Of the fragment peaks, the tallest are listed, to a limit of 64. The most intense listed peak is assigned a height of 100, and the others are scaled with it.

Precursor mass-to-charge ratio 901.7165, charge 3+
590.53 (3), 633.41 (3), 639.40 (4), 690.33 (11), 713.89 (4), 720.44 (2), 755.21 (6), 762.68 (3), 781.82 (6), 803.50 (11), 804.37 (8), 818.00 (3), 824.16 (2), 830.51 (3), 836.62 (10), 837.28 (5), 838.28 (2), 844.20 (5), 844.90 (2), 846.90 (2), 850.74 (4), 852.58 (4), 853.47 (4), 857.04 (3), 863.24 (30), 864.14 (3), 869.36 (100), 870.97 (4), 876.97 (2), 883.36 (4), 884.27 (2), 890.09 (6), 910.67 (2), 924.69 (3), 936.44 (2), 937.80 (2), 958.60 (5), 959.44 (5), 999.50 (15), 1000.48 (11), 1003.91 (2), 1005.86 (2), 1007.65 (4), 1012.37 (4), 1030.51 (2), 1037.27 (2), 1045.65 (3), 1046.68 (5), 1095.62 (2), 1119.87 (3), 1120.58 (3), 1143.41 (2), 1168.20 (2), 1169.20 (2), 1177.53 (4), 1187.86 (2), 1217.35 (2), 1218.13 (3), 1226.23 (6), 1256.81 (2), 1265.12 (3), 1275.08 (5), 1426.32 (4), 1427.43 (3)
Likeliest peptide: GPPDFS[Phospho]SDEEREPT[Phospho]PVLGSGASVGR (confidence 0.60); GPPDFSS[Phospho]DEEREPT[Phospho]PVLGSGASVGR (confidence 0.35)
Neutral mass: 2702.128 Da
Labelled peaks under the best match: 869.36 [precursor-H3PO4³⁺], 999.50 [y11], 803.50 [y9], 1000.48 [y11+i], 690.33 [y8], 958.60 [b17-H3PO4²⁺], 1046.68 [y20-H3PO4²⁺], 639.40 [y13²⁺], 1012.37 [b9], 1177.53 [y22-H3PO4²⁺], 883.36 [b8], 852.58 [b15-H3PO4²⁺], 1007.65 [b17²⁺], 633.41 [y7], 1265.12 [b24²⁺], 884.27 [b8+i], 1095.62 [y20²⁺], 1030.51 [b19-H3PO4²⁺]

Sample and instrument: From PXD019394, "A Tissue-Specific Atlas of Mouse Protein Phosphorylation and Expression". organism=Mus musculus. The protein sample was treated with trypsin for digestion. Spectra from LTQ Orbitrap, fragmentation method CID. The fragment scans are low resolution (about ±0.5 m/z).